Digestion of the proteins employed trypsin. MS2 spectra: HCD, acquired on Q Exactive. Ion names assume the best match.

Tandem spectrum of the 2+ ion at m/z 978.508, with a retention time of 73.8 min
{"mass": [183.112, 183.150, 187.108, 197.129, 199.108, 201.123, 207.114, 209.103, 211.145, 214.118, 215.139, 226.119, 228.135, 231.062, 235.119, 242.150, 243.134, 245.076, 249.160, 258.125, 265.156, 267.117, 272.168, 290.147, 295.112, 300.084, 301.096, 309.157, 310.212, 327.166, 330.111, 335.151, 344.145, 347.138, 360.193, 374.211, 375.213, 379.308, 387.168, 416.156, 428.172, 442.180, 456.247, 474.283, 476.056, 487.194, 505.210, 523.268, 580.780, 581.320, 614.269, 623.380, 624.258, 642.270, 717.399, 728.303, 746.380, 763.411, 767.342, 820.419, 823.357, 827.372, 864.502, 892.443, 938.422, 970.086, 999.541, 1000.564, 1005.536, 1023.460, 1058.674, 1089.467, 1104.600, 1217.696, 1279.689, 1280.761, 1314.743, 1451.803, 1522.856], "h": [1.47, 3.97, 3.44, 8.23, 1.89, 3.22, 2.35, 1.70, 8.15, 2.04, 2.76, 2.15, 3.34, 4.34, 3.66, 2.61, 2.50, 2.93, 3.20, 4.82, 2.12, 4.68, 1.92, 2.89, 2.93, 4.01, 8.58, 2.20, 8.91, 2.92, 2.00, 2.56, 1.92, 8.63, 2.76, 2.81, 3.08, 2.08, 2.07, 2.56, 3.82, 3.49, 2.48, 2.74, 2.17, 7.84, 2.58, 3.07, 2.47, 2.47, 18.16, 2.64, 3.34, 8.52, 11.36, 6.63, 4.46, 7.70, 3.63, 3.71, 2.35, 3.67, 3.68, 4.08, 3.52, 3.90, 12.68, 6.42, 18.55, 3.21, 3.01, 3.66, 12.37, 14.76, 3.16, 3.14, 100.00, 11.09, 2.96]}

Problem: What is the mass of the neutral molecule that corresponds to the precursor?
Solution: From (m/z − 1.00728) × 2 we get 1955.001 Da.

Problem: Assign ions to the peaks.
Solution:
- y2 +DR, 290.147
- y7, 763.411
- y8 +E, 892.443
- y9 +I, 1005.536
- y10 +V, 1104.600
- y11 +L, 1217.696
- y12 +P, 1314.743
- y13 +H, 1451.803
- y14 +A, 1522.856
- b2 +SV, 187.108
- b3 +C(cam), 347.138
- b5 +SA, 505.210
- b6 +H, 642.270
- y7-NH3, 746.380
- y13-H2O++, 717.399
- b4-H2O, 416.156
- b5-H2O, 487.194
- b6-H2O, 624.258
- a6, 614.269
- PL-CO internal, 183.150
- AH internal, 209.103
- PL internal, 211.145
- IE-CO internal, 215.139
- HP internal, 235.119
- IE internal, 243.134
- PLV internal, 310.212
- PLVIEA internal, 623.380

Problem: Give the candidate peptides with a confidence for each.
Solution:
* SVC(cam)SAHPLVIEAALAFDR (confidence 0.99)

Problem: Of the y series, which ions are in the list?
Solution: y2, y7, y8, y9, y10, y11, y12, y13 and y14.

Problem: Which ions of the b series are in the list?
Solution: b2, b3, b5 and b6.

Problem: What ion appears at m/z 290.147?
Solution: The ion observed at m/z 290.147 is y2. It represents the last 2 residues (DR), charge 1+.